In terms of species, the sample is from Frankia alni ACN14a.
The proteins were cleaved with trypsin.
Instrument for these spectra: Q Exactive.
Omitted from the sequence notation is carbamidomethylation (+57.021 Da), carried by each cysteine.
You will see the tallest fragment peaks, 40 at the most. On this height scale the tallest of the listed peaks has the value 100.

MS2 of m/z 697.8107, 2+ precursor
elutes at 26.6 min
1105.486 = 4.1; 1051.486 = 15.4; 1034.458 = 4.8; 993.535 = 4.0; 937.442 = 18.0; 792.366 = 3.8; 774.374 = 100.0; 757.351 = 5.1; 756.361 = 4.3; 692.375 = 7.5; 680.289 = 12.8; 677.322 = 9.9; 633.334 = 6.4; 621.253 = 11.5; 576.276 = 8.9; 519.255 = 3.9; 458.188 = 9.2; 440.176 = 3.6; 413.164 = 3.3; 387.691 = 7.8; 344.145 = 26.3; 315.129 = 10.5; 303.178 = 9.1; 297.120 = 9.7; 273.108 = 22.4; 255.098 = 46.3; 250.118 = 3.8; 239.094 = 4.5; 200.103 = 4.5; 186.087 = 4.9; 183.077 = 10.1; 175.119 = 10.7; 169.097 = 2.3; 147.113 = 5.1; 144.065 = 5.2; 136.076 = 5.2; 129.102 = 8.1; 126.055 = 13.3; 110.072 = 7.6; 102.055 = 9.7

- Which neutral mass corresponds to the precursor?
  1393.607 Da, obtained as 2 × (m/z − 1.00728).

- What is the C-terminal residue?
  R, that is, arginine.

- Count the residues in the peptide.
  Length: 12 residues.

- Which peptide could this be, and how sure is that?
  [+42.0106]-TEANYPTGSEQR, 0.99

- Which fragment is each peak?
  102.055 [imm(E)]; 136.076 [imm(Y)]; 144.065 [b1]; 175.119 [y1]; 186.087 [internal AN]; 255.098 [b2-H2O]; 273.108 [b2]; 297.120 [internal EAN-H2O]; 303.178 [y2]; 315.129 [internal EAN]; 344.145 [b3]; 387.691 [y7++]; 440.176 [b4-H2O]; 458.188 [b4]; 519.255 [y4]; 576.276 [y5]; 621.253 [b5]; 677.322 [y6]; 756.361 [y7-H2O]; 757.351 [y7-NH3]; 774.374 [y7]; 937.442 [y8]; 1034.458 [y9-NH3]; 1051.486 [y9]; 1105.486 [y10-NH3]

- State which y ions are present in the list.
  y1, y2, y4, y5, y6, y7, y8 and y9.

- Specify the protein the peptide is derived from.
  DUF4234 domain-containing protein (FRAAL4469, Q0RHB9), residues 2 to 13.